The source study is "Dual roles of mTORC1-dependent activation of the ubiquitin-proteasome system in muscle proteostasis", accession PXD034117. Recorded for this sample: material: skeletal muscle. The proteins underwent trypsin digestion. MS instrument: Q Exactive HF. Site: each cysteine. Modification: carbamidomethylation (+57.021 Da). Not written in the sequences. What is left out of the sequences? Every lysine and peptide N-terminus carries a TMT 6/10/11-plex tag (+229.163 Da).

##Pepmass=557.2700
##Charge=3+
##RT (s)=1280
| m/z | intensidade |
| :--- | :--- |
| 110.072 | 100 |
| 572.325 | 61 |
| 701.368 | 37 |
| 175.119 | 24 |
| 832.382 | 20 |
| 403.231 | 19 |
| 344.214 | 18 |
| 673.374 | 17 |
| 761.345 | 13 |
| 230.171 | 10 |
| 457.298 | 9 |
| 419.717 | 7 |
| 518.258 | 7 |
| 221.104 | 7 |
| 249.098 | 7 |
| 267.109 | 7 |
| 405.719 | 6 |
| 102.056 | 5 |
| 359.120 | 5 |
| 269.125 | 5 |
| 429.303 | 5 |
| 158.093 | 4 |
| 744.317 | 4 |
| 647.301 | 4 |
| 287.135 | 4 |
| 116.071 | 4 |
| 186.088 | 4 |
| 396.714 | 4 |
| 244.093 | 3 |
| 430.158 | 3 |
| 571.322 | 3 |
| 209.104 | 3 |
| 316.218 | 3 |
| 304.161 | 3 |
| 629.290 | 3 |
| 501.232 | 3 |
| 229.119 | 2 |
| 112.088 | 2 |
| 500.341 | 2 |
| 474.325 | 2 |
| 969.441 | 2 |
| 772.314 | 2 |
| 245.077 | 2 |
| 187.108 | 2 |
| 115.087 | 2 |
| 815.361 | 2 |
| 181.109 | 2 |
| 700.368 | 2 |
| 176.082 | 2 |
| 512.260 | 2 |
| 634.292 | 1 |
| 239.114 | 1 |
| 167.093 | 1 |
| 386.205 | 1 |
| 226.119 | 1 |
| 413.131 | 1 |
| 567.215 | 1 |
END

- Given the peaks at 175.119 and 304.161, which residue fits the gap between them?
  Observed difference: 129.042. Matching residue: glutamate (E). Residue mass: 129.043.

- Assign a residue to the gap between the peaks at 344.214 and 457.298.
  Here the gap is 113.084, a match for leucine or isoleucine (L/I) with its residue mass of 113.084.

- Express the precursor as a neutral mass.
  It comes to 1668.788 Da, via (m/z − 1.00728) × 3.

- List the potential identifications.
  {"NIDEHANEDVER": "90%"}

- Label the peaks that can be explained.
  102.06 imm. E | 110.07 imm. H | 112.09 imm. R-NH3 | 158.09 y1-NH3 | 175.12 y1 | 181.11 internal HA-CO | 186.09 internal AN | 209.10 internal HA | 229.12 internal ID | 230.17 tag ion | 239.11 internal EH-CO | 244.09 internal NE | 245.08 internal DE | 249.10 internal EH-H2O | 267.11 internal EH | 287.14 y2-NH3 | 304.16 y2 | 316.22 a1 | 344.21 b1 | 359.12 internal NED | 386.21 y3-NH3 | 403.23 y3 | 419.72 b5^2 | 429.30 a2 | 430.16 internal ANED | 457.30 b2 | 501.23 y4-NH3 | 512.26 b7^2 | 518.26 y4 | 572.33 b3 | 629.29 y5-H2O | 634.29 b9^2 | 647.30 y5 | 673.37 a4 | 701.37 b4 | 744.32 y6-NH3 | 761.35 y6 | 815.36 y7-NH3 | 832.38 y7 | 969.44 y8

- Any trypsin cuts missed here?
  The peptide contains none.

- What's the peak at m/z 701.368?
  m/z 701.368, ion b4, the first 4 residues (NIDE), charge 1+.